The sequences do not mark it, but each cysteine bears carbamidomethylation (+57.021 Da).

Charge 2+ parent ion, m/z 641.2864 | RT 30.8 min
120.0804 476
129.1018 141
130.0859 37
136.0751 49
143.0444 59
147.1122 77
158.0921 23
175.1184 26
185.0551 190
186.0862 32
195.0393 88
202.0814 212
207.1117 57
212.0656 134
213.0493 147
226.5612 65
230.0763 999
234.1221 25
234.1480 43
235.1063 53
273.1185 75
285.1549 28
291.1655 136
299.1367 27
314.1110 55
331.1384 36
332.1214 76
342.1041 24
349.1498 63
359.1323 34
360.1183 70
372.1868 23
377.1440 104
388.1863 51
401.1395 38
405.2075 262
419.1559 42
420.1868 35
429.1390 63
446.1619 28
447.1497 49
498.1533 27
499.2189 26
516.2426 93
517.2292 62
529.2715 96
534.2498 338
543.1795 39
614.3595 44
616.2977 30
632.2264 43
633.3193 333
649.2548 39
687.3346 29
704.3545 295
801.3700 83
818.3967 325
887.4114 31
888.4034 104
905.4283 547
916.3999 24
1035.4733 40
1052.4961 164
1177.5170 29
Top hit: DNFSNAVENGSK, firm, 99%
PTMs: none
Monoisotopic mass: 1280.5633 Da
Mass error: -3.9 ppm
Intensity explained: 81%
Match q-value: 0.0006
Species: Fervidobacterium pennivorans
Observed mass: 1280.558 Da
Peptide ends: one end was not made by the enzyme
Annotation:
120.0804 476 imm. F
129.1018 141 y(1)-H2O
130.0859 37 y(1)-NH3
136.0751 49 n/a
143.0444 59 n/a
147.1122 77 y(1)
158.0921 23 internal NA-CO
175.1184 26 n/a
185.0551 190 n/a
186.0862 32 internal NA
195.0393 88 n/a
202.0814 212 a(2)
207.1117 57 internal FS-CO
212.0656 134 b(2)-H2O
213.0493 147 b(2)-NH3
226.5612 65 n/a
230.0763 999 b(2)
234.1221 25 n/a
234.1480 43 n/a
235.1063 53 internal FS
273.1185 75 internal SNA
285.1549 28 internal NAV
291.1655 136 y(3)
299.1367 27 n/a
314.1110 55 n/a
331.1384 36 n/a
332.1214 76 n/a
342.1041 24 n/a
349.1498 63 a(3)
359.1323 34 b(3)-H2O
360.1183 70 b(3)-NH3
372.1868 23 internal SNAV
377.1440 104 b(3)
388.1863 51 n/a
401.1395 38 n/a
405.2075 262 y(4)
419.1559 42 n/a
420.1868 35 internal FSNA
429.1390 63 n/a
446.1619 28 b(4)-H2O
447.1497 49 b(4)-NH3
498.1533 27 n/a
499.2189 26 n/a
516.2426 93 y(5)-H2O
517.2292 62 n/a
529.2715 96 n/a
534.2498 338 y(5)
543.1795 39 n/a
614.3595 44 n/a
616.2977 30 n/a
632.2264 43 b(6)-NH3
633.3193 333 y(6)
649.2548 39 b(6)
687.3346 29 y(7)-NH3
704.3545 295 y(7)
801.3700 83 y(8)-NH3
818.3967 325 y(8)
887.4114 31 y(9)-H2O
888.4034 104 y(9)-NH3
905.4283 547 y(9)
916.3999 24 n/a
1035.4733 40 y(10)-NH3
1052.4961 164 y(10)
1177.5170 29 n/a

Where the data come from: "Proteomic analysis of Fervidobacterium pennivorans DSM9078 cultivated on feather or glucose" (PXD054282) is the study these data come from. The sample material stems from Fervidobacterium pennivorans DSM 9078. The peptides result from digestion with trypsin. The instrument used was Orbitrap Exploris 480.